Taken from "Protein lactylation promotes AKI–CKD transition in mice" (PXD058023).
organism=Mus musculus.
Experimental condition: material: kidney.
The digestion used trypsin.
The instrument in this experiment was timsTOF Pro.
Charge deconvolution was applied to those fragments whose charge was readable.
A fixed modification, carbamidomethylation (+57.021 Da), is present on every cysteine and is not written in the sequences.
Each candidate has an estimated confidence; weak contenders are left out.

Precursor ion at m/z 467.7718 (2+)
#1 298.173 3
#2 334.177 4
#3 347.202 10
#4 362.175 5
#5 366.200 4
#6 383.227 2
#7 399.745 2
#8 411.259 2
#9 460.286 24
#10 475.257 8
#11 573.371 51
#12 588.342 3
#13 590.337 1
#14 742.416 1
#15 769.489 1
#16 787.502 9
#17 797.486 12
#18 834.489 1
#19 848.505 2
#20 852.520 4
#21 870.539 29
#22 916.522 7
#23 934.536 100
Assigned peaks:
y3 347.202
y4 460.286
y5 573.371
y6 787.502
b2 362.175
b3 475.257
b4 588.342
y6-H2O 769.489
b2-CH4SO 298.173
b3-CH4SO 411.259
b6-H2O 742.416
a2 334.177
precursor 934.536
Interpretation: M(ox)K(hib)LLTAR
Est. probability: 0.90
Close rivals: none close
Elemental formula: C40H75N11O12S; Theoretical neutral mass: 933.5317 Da; Precursor mass error: -2.9 ppm; Intensity explained: 78%; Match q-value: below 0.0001; Protein: Serine (or cysteine) peptidase inhibitor, clade A, member 3K (Serpina3k, A0A0R4J0I1); Residues: 245-251; Measured neutral mass: 933.529 Da